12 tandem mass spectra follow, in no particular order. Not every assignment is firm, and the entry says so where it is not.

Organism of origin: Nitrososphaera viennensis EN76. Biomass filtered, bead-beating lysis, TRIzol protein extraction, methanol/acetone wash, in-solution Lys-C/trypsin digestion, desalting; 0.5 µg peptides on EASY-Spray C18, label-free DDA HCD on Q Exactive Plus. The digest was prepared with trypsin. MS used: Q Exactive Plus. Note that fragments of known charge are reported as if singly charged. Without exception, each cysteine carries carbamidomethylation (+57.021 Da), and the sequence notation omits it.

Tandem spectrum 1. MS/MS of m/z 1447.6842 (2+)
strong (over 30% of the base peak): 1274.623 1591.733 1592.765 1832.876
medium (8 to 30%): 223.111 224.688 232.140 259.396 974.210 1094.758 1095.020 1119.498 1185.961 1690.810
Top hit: IADNVSFEDAAAVSMVGMTSWHMLVGR, probability 0.60; else anything else, probability 0.40
Matched peaks:
232.140 y2
1274.623 y11
1591.733 y14
1690.810 y15
1832.876 y17

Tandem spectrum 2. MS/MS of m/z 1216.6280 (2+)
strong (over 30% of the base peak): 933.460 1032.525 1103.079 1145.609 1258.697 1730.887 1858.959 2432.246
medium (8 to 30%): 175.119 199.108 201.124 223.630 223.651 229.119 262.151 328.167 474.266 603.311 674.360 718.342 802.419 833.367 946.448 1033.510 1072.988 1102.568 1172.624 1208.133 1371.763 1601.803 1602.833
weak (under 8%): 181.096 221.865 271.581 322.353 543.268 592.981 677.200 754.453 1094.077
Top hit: EVPTFKEDDILLVMQQANVSR, probability 0.99
Modified residues: none | Chemical formula: C106H174N28O35S | Matched intensity: 75% | Cleavages seen: 14 of 20 | From protein: Nascent polypeptide-associated complex protein (nac, A0A060HKS4)
Matched peaks:
175.119 y1
262.151 y2
674.360 y6
802.419 y7
933.460 y8
1032.525 y9
1145.609 y10
1258.697 y11
1371.763 y12
1601.803 y14
1730.887 y15
1858.959 y16
1102.568 y19++
229.119 b2
946.448 b8
1094.077 y19-NH3++
201.124 a2
1208.133 p-NH3++
2432.246 p
181.096 PT-H2O internal
199.108 PT internal
603.311 PTFKE internal
718.342 PTFKED internal

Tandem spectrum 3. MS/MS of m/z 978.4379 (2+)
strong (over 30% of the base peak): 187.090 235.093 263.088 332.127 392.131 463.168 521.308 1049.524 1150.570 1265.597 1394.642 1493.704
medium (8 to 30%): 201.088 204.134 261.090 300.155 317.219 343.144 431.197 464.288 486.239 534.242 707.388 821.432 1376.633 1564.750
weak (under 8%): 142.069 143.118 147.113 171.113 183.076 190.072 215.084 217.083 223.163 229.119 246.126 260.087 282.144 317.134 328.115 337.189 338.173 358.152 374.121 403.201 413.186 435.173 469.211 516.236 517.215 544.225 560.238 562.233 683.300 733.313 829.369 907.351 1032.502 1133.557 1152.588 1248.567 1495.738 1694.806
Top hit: MMEAVEDTPMNWGFLGK, probability 0.99
Modified residues: none | Chemical formula: C86H130N20O26S3 | Matched intensity: 90% | Cleavages seen: 14 of 16 | From protein: Urease subunit alpha (ureC1, A0A060HK93)
Matched peaks:
147.113 y1
204.134 y2
317.219 y3
464.288 y4
521.308 y5
707.388 y6
821.432 y7
1049.524 y9
1150.570 y10
1265.597 y11
1394.642 y12
1493.704 y13
1564.750 y14
263.088 b2
392.131 b3
463.168 b4
562.233 b5
907.351 b8
1032.502 y9-NH3
1248.567 y11-NH3
1376.633 y12-H2O
374.121 b3-H2O
544.225 b5-H2O
235.093 a2
435.173 a4
534.242 a5
143.118 AV-CO internal
171.113 AV internal
183.076 EA-H2O internal
201.088 EA internal
217.083 DT internal
229.119 VE internal
261.090 ME internal
282.144 EAV-H2O internal
300.155 EAV internal
332.127 MEA internal
343.144 PMN internal
358.152 NWG internal
431.197 MEAV internal
733.313 PMNWGF internal

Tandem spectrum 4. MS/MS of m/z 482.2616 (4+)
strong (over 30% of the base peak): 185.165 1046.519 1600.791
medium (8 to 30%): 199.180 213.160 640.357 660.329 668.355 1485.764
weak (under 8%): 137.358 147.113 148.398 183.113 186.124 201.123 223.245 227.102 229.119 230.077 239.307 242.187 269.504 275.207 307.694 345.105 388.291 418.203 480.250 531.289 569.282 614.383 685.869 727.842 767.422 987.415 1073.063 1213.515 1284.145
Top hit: VIIDDNAMFRHPELKK, probability 0.99
Modified residues: none | Chemical formula: C86H140N24O24S | Matched intensity: 62% | Cleavages seen: 8 of 15 | From protein: Succinyl-CoA ligase (ADP-forming) beta subunit (sucC, A0A060HDX2)
Matched peaks:
147.113 y1
275.207 y2
388.291 y3
614.383 y5
307.694 y5++
685.869 y11++
1485.764 y12
1600.791 y13
213.160 b2
185.165 a2
201.123 ID-CO internal
227.102 PE internal
229.119 ID internal
230.077 DN internal
242.187 LK internal
345.105 DDN internal

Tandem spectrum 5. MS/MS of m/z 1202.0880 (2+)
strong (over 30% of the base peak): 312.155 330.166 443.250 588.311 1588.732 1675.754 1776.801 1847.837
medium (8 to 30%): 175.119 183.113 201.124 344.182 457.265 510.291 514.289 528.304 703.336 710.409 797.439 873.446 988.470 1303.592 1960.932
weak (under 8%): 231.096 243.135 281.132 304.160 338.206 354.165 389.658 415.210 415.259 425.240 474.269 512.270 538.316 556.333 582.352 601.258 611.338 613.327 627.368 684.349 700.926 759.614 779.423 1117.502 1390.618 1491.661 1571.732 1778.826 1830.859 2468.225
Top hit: VTEILATSPTSWEDAVDNGLER, probability 0.99
Modified residues: none | Chemical formula: C103H163N27O39 | Matched intensity: 88% | Cleavages seen: 18 of 21 | From protein: Dodecin domain-containing protein (NVIE_024550, A0A060HJH8)
Matched peaks:
175.119 y1
304.160 y2
474.269 y4
588.311 y5
703.336 y6
873.446 y8
988.470 y9
1117.502 y10
1303.592 y11
1390.618 y12
1491.661 y13
1588.732 y14
1675.754 y15
1776.801 y16
1847.837 y17
1960.932 y18
201.124 b2
330.166 b3
443.250 b4
556.333 b5
627.368 b6
183.113 b2-H2O
312.155 b3-H2O
425.240 b4-H2O
710.409 b7-H2O
797.439 b8-H2O
231.096 TE internal
243.135 EI internal
344.182 TEI internal
457.265 TEIL internal
601.258 PTSWE internal

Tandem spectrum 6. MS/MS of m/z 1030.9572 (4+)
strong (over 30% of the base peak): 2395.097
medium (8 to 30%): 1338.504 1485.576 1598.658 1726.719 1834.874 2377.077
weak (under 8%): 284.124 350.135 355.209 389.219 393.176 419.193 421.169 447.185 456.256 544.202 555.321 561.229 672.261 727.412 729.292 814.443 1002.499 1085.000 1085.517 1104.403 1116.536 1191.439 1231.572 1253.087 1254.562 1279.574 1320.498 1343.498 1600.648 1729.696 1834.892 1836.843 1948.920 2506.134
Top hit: AADYADMNHDSFFLQPEGYNPSGSFKDNGMSTAVTHAK, probability 0.90
Modified residues: none | Chemical formula: C179H258N48O61S2 | Matched intensity: 89% | Cleavages seen: 18 of 37 | From protein: Threonine synthase (thrC1, A0A060HD60)
Matched peaks:
355.209 y3
456.256 y4
555.321 y5
727.412 y7
814.443 y8
1002.499 y10
1116.536 y11
1231.572 y12
1834.874 y18
1948.920 y19
1085.000 y21++
2395.097 y23
421.169 b4
1104.403 b10
1191.439 b11
1338.504 b12
1485.576 b13
1598.658 b14
1726.719 b15
2377.077 y23-H2O
2506.134 y24-NH3
1253.087 y24-H2O++
1320.498 b12-H2O
393.176 a4
284.124 PEG internal
350.135 ADY internal
389.219 FLQ internal
447.185 PEGY internal
561.229 PEGYN internal

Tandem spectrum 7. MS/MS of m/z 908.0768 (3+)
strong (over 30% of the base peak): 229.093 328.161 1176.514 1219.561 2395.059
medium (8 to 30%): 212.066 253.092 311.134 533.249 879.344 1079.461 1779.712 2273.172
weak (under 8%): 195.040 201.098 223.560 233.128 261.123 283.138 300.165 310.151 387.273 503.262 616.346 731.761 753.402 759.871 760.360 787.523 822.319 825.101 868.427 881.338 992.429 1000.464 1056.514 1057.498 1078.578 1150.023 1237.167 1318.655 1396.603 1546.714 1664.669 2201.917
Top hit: NNVPYNKLHDMGYPSIGCEPCTR, probability 0.90
Modified residues: only the fixed ones | Chemical formula: C115H176N34O37S3 | Matched intensity: 83% | Cleavages seen: 10 of 22 | From protein: Adenosine 5'-phosphosulfate reductase (NVIE_012560, A0A060HFV9)
Matched peaks:
533.249 y4
822.319 y6
879.344 y7
992.429 y8
1079.461 y9
1176.514 y10
1396.603 y12
1779.712 y15
2395.059 y20
229.093 b2
328.161 b3
1546.714 b13
212.066 b2-NH3
310.151 b3-H2O
311.134 b3-NH3
201.098 a2
300.165 a3
233.128 PY-CO internal
253.092 HD internal
261.123 PY internal
503.262 PYNK internal
616.346 PYNKL internal
753.402 PYNKLH internal

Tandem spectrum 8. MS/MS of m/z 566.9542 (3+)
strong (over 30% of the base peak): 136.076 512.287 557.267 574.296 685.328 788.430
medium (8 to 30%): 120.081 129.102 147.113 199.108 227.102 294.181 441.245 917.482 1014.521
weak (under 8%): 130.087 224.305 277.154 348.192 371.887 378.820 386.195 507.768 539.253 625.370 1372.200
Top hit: GRVEDQPEYIAFFK, probability 0.99
Modified residues: none | Chemical formula: C79H115N19O23 | Matched intensity: 90% | Cleavages seen: 9 of 13 | From protein: Putative cutA1 divalent ion tolerance protein (NVIE_007580, A0A060HP60)
Matched peaks:
147.113 y1
294.181 y2
441.245 y3
512.287 y4
625.370 y5
788.430 y6
917.482 y7
1014.521 y8
507.768 y8++
557.267 b5
685.328 b6
129.102 y1-H2O
130.087 y1-NH3
277.154 y2-NH3
539.253 b5-H2O
199.108 PE-CO internal
227.102 PE internal
348.192 YIA internal
120.081 Imm-F
136.076 Imm-Y

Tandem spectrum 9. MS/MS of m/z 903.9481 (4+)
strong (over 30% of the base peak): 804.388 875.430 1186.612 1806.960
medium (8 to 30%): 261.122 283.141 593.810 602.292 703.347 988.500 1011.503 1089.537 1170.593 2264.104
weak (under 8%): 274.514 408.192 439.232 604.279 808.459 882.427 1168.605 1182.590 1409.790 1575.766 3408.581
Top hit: KKEM[Oxidation]PLEPVFNSPGQYSAPFYPTIATTYTYR, probability 0.90
Modified residues: oxidation on M4 | Chemical formula: C168H246N38O49S | Matched intensity: 75% | Cleavages seen: 9 of 30 | From protein: Uncharacterized protein (NVIE_1457, A0A060HQ44)
Matched peaks:
439.232 y3
602.292 y4
703.347 y5
804.388 y6
875.430 y7
988.500 y8
1089.537 y9
1186.612 y10
593.810 y10++
2264.104 b20
1168.605 y10-H2O
1575.766 y13-H2O
808.459 b7-CH4SO
261.122 YP internal
283.141 PGQ internal
408.192 PFY internal

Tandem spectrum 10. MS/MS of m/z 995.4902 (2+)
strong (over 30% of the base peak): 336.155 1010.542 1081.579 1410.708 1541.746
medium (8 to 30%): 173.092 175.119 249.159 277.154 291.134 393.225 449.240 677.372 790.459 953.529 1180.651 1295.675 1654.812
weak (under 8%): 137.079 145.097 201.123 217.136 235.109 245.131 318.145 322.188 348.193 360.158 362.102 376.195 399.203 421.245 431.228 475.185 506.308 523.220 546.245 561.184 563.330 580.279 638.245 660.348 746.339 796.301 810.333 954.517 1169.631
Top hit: TAYLMDDVAGYINGIAFR, probability 0.99
Modified residues: none | Chemical formula: C90H136N22O27S | Matched intensity: 96% | Cleavages seen: 16 of 17 | From protein: Putative phosphate transport regulator (NVIE_0472, A0A060HGD1)
Matched peaks:
175.119 y1
322.188 y2
393.225 y3
506.308 y4
563.330 y5
677.372 y6
790.459 y7
953.529 y8
1010.542 y9
1081.579 y10
1180.651 y11
1295.675 y12
1410.708 y13
1541.746 y14
1654.812 y15
173.092 b2
336.155 b3
449.240 b4
580.279 b5
810.333 b7
376.195 y3-NH3
660.348 y6-NH3
318.145 b3-H2O
431.228 b4-H2O
145.097 a2
421.245 a4
217.136 LM-CO internal
235.109 AY internal
245.131 LM internal
249.159 YL-CO internal
277.154 YL internal
348.193 AYL internal
360.158 LMD internal
362.102 MDD internal
475.185 LMDD internal
523.220 YLMD internal

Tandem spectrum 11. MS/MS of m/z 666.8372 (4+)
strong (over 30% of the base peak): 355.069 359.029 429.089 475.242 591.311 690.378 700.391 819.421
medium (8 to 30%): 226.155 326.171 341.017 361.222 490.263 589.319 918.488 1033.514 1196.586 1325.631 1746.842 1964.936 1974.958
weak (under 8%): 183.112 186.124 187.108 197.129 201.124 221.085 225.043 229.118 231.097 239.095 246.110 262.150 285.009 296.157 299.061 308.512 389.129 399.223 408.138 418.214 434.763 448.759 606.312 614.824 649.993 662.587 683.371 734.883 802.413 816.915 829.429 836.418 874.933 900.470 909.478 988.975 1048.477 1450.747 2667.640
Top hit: RGFGGPKPVEEGKEYDVEVTEVSR, probability 0.99
Modified residues: none | Chemical formula: C116H182N32O40 | Matched intensity: 69% | Cleavages seen: 16 of 23 | From protein: Deoxyribonuclease/rho motif-related TRAM domain containing protein (NVIE_009570, A0A060HET4)
Matched peaks:
262.150 y2
361.222 y3
490.263 y4
591.311 y5
296.157 y5++
690.378 y6
819.421 y7
918.488 y8
1033.514 y9
1196.586 y10
1325.631 y11
1964.936 y17
418.214 b4
475.242 b5
700.391 b7
399.223 b8++
448.759 b9++
606.312 b12++
734.883 b14++
1746.842 b16
1974.958 b18
900.470 y8-H2O
229.118 b5-H2O++
683.371 b7-NH3
1450.747 b14-H2O
662.587 p-NH3++++
183.112 VT-H2O internal
186.124 GK internal
187.108 VS internal
197.129 PV internal
201.124 VT internal
226.155 PK internal
231.097 TE internal
326.171 PVE internal
408.138 EYD internal

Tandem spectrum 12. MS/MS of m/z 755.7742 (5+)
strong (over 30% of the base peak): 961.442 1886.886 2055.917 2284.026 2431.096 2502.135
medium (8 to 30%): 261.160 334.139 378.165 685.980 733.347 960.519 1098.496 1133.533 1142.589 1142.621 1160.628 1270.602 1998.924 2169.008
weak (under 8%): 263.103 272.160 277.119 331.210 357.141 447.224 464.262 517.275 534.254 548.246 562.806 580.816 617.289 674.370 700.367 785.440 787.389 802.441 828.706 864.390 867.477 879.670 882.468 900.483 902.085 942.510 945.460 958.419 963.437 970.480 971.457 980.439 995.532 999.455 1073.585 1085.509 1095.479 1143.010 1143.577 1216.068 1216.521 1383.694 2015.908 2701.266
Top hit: FLLDKGQTGLSLAFDLPTQTGRDSDHPMSEGEVGR, probability 0.90
Modified residues: none | Chemical formula: C162H256N46O56S | Matched intensity: 66% | Cleavages seen: 16 of 34 | From protein: Methylmalonyl-CoA mutase, large subunit (mut, A0A060HUM7)
Matched peaks:
331.210 y3
517.275 y5
733.347 y7
864.390 y8
961.442 y9
1098.496 y10
2055.917 y19
685.980 y19+++
2169.008 y20
2284.026 y21
2431.096 y22
1216.068 y22++
2502.135 y23
261.160 b2
802.441 b7
960.519 b9
1073.585 b10
1160.628 b11
580.816 b11++
1133.533 y21-H2O++
942.510 b9-H2O
1142.621 b11-H2O
900.483 b17-NH3++
263.103 FD internal
272.160 TGL internal
334.139 AFD internal
447.224 LAFD internal